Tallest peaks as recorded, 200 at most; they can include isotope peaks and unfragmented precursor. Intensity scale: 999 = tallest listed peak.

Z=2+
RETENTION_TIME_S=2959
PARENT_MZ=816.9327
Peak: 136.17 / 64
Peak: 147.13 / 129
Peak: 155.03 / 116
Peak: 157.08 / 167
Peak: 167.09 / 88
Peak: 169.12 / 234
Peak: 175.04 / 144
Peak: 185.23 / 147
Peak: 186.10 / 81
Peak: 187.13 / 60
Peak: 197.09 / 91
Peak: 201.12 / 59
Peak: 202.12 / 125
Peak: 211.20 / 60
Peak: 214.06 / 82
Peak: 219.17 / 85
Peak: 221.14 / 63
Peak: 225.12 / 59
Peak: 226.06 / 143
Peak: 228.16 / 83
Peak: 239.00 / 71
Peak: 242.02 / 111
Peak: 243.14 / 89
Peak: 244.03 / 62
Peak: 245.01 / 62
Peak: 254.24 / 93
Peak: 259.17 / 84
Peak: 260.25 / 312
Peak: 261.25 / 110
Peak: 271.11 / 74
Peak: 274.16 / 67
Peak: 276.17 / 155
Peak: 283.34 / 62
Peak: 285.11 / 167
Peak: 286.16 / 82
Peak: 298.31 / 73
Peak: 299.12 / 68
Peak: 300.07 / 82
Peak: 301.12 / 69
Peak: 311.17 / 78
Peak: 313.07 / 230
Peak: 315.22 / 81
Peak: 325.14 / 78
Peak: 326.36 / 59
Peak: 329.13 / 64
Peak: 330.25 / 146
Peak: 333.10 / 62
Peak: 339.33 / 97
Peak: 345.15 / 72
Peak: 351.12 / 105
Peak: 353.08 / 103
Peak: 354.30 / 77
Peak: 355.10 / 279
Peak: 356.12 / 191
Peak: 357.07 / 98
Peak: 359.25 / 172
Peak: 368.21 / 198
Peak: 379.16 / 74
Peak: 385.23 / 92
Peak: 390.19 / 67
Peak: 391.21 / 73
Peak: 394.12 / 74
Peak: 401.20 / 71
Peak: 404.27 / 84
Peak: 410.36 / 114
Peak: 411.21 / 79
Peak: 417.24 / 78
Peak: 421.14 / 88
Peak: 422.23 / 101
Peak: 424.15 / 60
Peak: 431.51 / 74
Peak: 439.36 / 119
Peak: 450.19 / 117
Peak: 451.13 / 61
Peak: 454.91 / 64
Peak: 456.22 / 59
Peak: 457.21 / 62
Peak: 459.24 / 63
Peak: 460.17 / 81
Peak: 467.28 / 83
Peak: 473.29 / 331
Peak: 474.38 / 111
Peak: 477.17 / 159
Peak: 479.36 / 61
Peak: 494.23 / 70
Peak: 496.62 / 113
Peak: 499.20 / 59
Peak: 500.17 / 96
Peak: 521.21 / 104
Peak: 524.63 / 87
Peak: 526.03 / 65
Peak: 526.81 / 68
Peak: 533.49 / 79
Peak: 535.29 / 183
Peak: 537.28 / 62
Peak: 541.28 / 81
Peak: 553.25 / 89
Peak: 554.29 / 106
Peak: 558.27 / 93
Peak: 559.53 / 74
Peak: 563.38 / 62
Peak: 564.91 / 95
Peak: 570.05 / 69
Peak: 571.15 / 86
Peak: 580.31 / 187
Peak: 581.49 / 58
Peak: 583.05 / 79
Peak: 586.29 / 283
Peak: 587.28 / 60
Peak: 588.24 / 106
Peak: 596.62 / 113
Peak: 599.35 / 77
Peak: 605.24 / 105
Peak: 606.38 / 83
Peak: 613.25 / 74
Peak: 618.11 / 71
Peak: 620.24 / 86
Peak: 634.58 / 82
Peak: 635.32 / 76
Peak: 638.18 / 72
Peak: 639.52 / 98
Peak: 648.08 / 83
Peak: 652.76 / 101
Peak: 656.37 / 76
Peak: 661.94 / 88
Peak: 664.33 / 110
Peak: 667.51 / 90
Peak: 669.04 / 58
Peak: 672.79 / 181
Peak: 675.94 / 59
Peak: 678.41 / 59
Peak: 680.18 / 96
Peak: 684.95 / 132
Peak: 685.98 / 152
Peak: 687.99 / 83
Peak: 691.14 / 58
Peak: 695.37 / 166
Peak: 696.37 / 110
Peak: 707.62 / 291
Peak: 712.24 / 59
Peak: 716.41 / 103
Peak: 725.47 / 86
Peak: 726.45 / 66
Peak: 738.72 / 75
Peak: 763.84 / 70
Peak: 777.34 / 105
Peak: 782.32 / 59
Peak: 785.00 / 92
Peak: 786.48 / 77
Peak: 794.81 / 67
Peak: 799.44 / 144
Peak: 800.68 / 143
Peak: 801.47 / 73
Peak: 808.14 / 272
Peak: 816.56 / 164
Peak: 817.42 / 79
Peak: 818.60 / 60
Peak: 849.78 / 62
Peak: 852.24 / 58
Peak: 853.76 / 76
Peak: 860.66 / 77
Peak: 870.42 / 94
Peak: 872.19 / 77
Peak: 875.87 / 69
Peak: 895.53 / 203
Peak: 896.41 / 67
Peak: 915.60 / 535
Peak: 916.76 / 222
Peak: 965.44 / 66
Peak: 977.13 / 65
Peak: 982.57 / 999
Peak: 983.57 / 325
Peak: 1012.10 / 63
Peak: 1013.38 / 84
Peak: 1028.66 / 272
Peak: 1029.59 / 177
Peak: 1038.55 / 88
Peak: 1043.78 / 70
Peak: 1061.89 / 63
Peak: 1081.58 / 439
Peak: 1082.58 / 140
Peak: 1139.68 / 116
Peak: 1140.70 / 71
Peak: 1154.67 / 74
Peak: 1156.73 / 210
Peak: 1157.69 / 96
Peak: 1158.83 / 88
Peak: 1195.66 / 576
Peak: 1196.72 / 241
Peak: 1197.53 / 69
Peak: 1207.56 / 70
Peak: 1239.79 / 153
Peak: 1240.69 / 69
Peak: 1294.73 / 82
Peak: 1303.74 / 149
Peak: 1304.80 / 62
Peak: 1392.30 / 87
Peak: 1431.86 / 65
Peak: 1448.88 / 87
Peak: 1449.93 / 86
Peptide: ALGPVNVSSIDEYIR
Estimated confidence: near certain
Formula: C72H117N19O24; Theoretical neutral mass: 1631.8519 Da; Precursor mass error: -0.6 ppm; Backbone bonds with an ion: 9 of 14; Organism: Ruminiclostridium cellulolyticum; Observed mass: 1631.851 Da
Ion assignments: 982.57 (y8) | 1195.66 (y10) | 1081.58 (y9) | 983.57 (y8 M+1) | 808.14 (precursor-H2O++) | 1196.72 (y10 M+1) | 895.53 (y7) | 580.31 (y4) | 535.29 (b6-NH3) | 157.08 (a2 or y1-H2O) | 695.37 (y5) | 185.23 (b2) | 175.04 (y1) | 1082.58 (y9 M+1) | 410.36 (a5) | 339.33 (b4) | 167.09 (b2-H2O) | 1448.88 (y13) | 1449.93 (y13 M+1) | 648.08 (y11++) | 1294.73 (y11) | 541.28 (y9++) | 311.17 (a4) | 1154.67 (a12) | 896.41 (y7 M+1) | 136.17 (imm. Y) | 563.38 (y4-NH3) | 678.41 (y5-NH3) | 581.49 (y4 M+1)

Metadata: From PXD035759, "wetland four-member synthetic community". Sample details: organism: Ruminiclostridium cellulolyticum + Desulfovibrio vulgaris + Methanospirillum hungatei + Methanosaeta concilii; strain: H10 + Hildenborough + JF-1 + GP6; material: cells (quad-culture cell pellet); medium: modified VM medium with 10 g/L cellulose. Proteins were proteolysed with trypsin. Fragmentation: HCD; instrument: LTQ Orbitrap Elite. Expect fragment mass errors of up to 0.5 m/z.